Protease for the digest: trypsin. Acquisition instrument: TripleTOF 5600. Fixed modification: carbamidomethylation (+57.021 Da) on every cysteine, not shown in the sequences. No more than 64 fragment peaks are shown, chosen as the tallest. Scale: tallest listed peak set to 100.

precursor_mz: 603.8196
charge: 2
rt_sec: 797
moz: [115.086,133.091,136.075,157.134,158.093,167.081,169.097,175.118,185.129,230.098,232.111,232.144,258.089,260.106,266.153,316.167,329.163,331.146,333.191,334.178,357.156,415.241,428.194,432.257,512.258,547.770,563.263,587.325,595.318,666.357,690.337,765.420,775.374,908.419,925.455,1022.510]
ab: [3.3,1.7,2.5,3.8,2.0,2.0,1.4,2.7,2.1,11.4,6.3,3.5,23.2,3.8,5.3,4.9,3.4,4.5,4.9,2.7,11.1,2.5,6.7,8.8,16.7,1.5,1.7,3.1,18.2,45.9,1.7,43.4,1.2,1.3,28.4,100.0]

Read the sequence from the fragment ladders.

Precursor neutral mass is 1205.625 Da (m/z 603.8196, charge state 2+).

Take water plus a proton (19.018) as the start and read the y series from the C-terminus:
y1 175.118: +156.100 = R
y2 232.144: +57.026 = G
y3 333.191: +101.047 = T
y4 432.257: +99.066 = V
y5 595.318: +163.061 = Y
y6 666.357: +71.039 = A
y7 765.420: +99.063 = V
y8 925.455: +160.035 = C(+57.02)
y9 1022.510: +97.055 = P
Intact peptide (MH+) less the final y ion: 184.12 = a gap that could be A + L/I

From a start of one proton (1.007), the b ions read from the N-terminal end:
b2 185.129: +184.122 = a gap that could be A + L/I
b 775.374: +590.245 = a gap (residues unknown)

Sequence with mass gaps: [184.122 Da]PCVAYVTGR.

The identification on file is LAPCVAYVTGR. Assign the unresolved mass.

LA accounts for the 184.122 gap (calc. 184.121).
Its calculated mass is 1205.623 Da, and the precursor gives 1205.625.

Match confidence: 0.99
Assignments:
175.118,y1
232.144,y2
333.191,y3
432.257,y4
595.318,y5
666.357,y6
765.420,y7
925.455,y8
1022.510,y9
185.129,b2
775.374,b7
158.093,y1-NH3
316.167,y3-NH3
908.419,y8-NH3
157.134,a2
169.097,AP internal
230.098,PC-CO internal
232.111,CV-CO internal
258.089,PC internal
260.106,CV internal
331.146,CVA internal
334.178,VAY internal
357.156,PCV internal
428.194,APCV internal
136.075,imm. Y